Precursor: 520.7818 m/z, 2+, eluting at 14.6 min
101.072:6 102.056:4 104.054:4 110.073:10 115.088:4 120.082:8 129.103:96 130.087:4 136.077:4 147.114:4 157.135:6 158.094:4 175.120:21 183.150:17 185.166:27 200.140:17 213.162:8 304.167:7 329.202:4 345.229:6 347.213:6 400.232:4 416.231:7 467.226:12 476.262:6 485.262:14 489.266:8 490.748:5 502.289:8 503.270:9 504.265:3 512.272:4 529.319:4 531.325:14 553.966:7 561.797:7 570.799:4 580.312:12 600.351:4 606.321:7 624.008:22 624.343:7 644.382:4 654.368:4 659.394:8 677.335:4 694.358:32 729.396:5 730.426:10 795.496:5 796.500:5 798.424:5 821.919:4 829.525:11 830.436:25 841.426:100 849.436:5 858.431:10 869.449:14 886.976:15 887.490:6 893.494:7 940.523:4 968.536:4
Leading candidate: AKFNLYER (prob. 0.99)
Modifications: none | Calculated mass: 1039.5451 Da | Error: +3.8 ppm | Share of listed intensity explained: 36% | Cleavages seen: 7 of 7 | Taxon: Acididesulfobacillus acetoxydans | Residues the ladder does not order: none
What each peak is: [(841.426, "y_6"), (694.358, "y_5"), (175.120, "y_1"), (200.140, "b_2"), (485.262, "y_7^2"), (467.226, "y_3"), (580.312, "y_4"), (120.082, "imm. F"), (304.167, "y_2"), (476.262, "y_7-18^2"), (347.213, "b_3"), (677.335, "y_5-17"), (136.077, "imm. Y"), (512.272, "parent-17^2"), (102.056, "imm. E"), (329.202, "b_3-18"), (158.094, "y_1-17")]
Likely co-fragmented peptide: VLPISERHEKYAQSVVAR (4+), giving b_2 213.162, y_3 345.229, y_5 531.325, y_7 730.426, y_8 893.494

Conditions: Sample species: Acididesulfobacillus acetoxydans. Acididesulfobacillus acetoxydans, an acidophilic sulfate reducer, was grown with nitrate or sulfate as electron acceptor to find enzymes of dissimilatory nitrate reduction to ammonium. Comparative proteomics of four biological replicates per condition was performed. Sample details: strain: DSM 29876; material: cells; medium: anoxic basal medium with glycerol and yeast extract; time: mid-exponential phase; treatment: nitrate as electron acceptor (20 mM nitrate). Cleavage enzyme: trypsin. Instrument: Orbitrap Exploris 480 (fragmentation by HCD).